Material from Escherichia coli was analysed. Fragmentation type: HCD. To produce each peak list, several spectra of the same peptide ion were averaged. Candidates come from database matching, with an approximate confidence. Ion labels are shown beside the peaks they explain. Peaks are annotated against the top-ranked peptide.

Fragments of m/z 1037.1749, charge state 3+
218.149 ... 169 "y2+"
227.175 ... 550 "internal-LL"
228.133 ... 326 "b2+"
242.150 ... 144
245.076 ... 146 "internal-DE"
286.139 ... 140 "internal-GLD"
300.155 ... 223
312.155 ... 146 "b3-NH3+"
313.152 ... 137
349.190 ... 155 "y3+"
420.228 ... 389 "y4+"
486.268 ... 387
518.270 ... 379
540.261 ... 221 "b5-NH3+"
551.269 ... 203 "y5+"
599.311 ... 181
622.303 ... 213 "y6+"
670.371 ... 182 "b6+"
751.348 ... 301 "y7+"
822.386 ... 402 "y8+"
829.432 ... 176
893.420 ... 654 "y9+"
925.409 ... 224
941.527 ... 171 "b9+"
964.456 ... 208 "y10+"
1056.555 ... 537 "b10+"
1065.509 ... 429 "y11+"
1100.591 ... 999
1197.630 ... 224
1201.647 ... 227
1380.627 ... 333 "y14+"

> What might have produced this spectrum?
QVTLDLTGLDMASASLLDEATAAAEAMAMAK
Probability correct: 99%

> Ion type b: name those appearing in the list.
b2, b6, b9 and b10.